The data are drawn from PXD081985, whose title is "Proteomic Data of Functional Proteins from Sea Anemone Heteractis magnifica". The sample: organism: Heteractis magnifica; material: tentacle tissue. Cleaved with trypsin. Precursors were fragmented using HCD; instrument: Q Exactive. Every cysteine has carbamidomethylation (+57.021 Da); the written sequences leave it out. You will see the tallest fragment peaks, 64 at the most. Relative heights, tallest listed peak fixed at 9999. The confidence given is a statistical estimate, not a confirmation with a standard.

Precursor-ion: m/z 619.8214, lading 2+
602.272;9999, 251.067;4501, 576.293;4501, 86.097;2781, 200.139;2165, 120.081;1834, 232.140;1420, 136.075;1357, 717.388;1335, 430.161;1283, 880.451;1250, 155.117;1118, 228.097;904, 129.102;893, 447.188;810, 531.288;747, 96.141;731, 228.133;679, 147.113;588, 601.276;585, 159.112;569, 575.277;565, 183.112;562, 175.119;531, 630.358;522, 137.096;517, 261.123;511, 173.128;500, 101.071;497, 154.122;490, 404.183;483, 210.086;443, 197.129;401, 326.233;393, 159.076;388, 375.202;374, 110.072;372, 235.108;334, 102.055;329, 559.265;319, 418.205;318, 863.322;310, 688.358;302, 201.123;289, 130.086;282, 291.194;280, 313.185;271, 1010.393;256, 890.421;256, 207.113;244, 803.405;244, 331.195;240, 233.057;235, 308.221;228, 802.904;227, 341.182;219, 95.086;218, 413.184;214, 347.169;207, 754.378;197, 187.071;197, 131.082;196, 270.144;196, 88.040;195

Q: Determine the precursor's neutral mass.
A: Neutral mass = 2 × (m/z − 1.00728) = 1237.628 Da.

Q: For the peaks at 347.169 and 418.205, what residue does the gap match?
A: Gap of 71.036 observed, consistent with residue mass 71.037 for alanine (A).

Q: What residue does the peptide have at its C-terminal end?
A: R, arginine.

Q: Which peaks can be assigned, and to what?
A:
- y1 +R, 175.119
- y2 +G, 232.140
- y3 +D, 347.169
- y4 +A, 418.205
- y5 +I, 531.288
- y6 +V, 630.358
- y7 +S, 717.388
- y8 +Y, 880.451
- b2 +AS, 159.076
- b3-H2O, 228.097
- b4-H2O, 341.182
- a2, 131.082
- immonium L/I, 86.097
- immonium D, 88.040
- immonium Y, 136.075

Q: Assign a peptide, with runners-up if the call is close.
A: ASSLYSVIADGR 99%

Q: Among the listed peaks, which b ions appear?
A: b2.

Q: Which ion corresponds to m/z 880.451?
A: For m/z 880.451, the assignment is y8: the last 8 residues (YSVIADGR), charge 1+.

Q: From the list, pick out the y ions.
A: y1, y2, y3, y4, y5, y6, y7 and y8.

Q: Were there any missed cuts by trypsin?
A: Count: 0.